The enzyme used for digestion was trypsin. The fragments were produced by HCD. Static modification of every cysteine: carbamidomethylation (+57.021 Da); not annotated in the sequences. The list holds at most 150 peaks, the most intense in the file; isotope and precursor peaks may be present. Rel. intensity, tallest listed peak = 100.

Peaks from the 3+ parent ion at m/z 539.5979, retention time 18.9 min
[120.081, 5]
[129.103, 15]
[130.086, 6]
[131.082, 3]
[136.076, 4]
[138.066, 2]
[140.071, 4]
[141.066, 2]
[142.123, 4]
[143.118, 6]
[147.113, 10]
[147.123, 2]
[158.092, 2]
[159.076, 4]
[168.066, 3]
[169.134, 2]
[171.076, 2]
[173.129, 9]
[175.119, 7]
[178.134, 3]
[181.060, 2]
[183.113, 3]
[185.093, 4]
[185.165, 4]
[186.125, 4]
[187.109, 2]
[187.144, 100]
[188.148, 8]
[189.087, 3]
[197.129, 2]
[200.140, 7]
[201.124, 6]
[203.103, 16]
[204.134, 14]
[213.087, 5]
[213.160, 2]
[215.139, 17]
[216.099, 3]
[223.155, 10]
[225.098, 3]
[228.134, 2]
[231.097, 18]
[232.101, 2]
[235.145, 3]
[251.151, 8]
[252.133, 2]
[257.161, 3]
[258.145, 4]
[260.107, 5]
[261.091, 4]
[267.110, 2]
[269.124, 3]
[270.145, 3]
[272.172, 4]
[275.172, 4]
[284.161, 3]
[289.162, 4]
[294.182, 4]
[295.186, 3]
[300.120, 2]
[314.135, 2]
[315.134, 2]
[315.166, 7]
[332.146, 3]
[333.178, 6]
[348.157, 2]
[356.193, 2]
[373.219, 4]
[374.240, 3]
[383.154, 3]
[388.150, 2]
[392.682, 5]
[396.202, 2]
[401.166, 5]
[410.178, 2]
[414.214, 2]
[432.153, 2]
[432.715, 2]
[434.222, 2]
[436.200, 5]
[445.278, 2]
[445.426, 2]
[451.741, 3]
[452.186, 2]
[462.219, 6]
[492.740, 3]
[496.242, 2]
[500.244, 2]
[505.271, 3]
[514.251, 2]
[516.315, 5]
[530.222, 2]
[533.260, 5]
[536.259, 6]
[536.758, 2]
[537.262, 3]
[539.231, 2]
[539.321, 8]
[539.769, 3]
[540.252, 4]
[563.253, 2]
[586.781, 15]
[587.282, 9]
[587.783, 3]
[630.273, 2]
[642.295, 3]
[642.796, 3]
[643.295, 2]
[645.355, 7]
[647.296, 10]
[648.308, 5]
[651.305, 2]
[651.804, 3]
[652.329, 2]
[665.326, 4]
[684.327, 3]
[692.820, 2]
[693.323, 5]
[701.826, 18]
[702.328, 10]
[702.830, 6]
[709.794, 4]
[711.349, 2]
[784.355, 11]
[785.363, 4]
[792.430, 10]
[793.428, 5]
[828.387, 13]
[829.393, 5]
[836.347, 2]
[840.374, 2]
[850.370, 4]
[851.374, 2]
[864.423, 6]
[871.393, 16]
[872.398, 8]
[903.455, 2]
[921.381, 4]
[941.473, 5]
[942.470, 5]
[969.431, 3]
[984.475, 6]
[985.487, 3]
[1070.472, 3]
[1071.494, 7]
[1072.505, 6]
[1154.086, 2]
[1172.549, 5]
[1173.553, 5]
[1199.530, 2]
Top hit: TLTETSLSHNAEEGK 0.99
PTMs: none
Calculated monoisotopic mass: 1615.7689 Da
Precursor mass error: +1.8 ppm
Explained intensity: 58%
Bonds covered: 13 of 14
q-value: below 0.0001
Interpreted peaks:
- a2, 187.144
- internal-TE, 231.097
- y13++, 701.826
- b2, 215.139
- y8, 871.393
- internal-TE-CO, 203.103
- y1-H2O, 129.103
- y11++, 586.781
- y2, 204.134
- y7, 784.355
- y1, 147.113
- y6, 647.296
- y13++ isotope, 702.328
- internal-SL-CO, 173.129
- y11++ isotope, 587.282
- y8 isotope, 872.398
- a2 isotope, 188.148
- y10, 1071.494
- y3-H2O, 315.166
- y1-NH3, 130.086
- y13++ 2nd isotope, 702.830
- y9, 984.475
- y10++, 536.259
- y3, 333.178
- y4, 462.219
- y10 isotope, 1072.505
- internal-SL, 201.124
- y8++, 436.200
- y11, 1172.549
- y7++, 392.682
- internal-TE-H2O, 213.087
- y5, 533.260
- y11 isotope, 1173.553
- y2-H2O, 186.125
- y7 isotope, 785.363
- y12++ isotope, 651.804
- internal-TS, 189.087
- internal-SH, 225.098
- internal-TET, 332.146
- y12-H2O++, 642.295
- y9++, 492.740
- y12-H2O++ isotope, 642.796
- y11++ 2nd isotope, 587.783
- internal-SL-H2O, 183.113
- y10++ 2nd isotope, 537.262
- internal-TET-H2O, 314.135
- y6-NH3, 630.273
- internal-HNAE, 452.186
- y12++, 651.305
- y12-H2O++ 2nd isotope, 643.295
- y13-H2O++, 692.820
- internal-TS-H2O, 171.076
- y2-NH3, 187.109
- y10++ isotope, 536.758
- b2-H2O, 197.129
- internal-TE isotope, 232.101
- internal-SHNA, 410.178
Probably mixed in: ASQFEAAVQK, 2+, precursor 539.78. Ions: b2 159.076, y2 275.172, y3 374.240, y4 445.278, y5 516.315, y6 645.355, y7 792.430